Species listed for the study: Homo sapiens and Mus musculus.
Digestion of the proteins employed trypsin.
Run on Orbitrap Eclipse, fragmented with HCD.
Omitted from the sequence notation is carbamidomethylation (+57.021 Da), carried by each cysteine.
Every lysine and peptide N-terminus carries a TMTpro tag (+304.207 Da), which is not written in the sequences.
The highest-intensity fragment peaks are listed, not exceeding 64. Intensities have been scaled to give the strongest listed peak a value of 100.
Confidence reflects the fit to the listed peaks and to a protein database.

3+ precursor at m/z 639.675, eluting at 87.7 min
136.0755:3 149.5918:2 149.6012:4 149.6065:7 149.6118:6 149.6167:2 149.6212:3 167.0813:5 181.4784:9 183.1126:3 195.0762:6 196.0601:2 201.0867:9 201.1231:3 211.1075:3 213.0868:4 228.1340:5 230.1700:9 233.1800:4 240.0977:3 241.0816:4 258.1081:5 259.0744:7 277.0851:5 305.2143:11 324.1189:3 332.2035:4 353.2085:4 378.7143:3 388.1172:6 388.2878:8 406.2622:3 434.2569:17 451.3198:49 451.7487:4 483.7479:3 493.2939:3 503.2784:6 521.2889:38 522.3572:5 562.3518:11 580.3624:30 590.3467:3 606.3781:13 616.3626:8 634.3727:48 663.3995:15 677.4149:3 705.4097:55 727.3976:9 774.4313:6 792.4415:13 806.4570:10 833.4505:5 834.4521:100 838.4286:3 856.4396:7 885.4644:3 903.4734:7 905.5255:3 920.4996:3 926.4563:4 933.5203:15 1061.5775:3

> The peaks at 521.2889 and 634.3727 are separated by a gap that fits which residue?
The two peaks differ by 113.0838; this matches leucine or isoleucine (L/I), residue mass 113.0841.

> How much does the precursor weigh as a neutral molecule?
1916.003 Da, where the mass equals 3 times (m/z − 1.00728).

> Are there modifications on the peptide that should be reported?
Yes. The peptide carries the following: oxidation on M9.

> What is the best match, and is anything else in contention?
ESIAEVQEM(+15.99)EK
Probability: 0.99

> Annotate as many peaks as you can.
451.3198 is y1; 580.3624 is y2; 727.3976 is y3; 856.4396 is y4; 434.2569 is b1; 521.2889 is b2; 634.3727 is b3; 705.4097 is b4; 834.4521 is b5; 933.5203 is b6; 1061.5775 is b7; 562.3518 is y2-H2O; 663.3995 is y3-CH4SO; 792.4415 is y4-CH4SO; 838.4286 is y4-H2O; 920.4996 is y5-CH4SO; 483.7479 is y5-H2O++; 503.2784 is b2-H2O; 616.3626 is b3-H2O; 406.2622 is a1; 493.2939 is a2; 606.3781 is a3; 677.4149 is a4; 806.4570 is a5; 905.5255 is a6; 183.1126 is SI-H2O internal; 201.0867 is AE internal; 201.1231 is SI internal; 228.1340 is VQ internal; 240.0977 is QE-H2O internal; 258.1081 is QE internal; 259.0744 is EM(+15.99)-H2O internal; 277.0851 is EM(+15.99) internal; 305.2143 is intact tag

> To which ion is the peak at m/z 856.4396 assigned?
The ion at m/z 856.4396 is y4, corresponding to the last 4 residues (EMEK), charge 1+.

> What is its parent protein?
IQ motif and SEC7 domain-containing protein 2 (IQSEC2, Q5JU85, Homo sapiens), residues 1078 to 1088; number of other genes with the same peptide: 2.

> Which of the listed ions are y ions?
y1, y2, y3 and y4.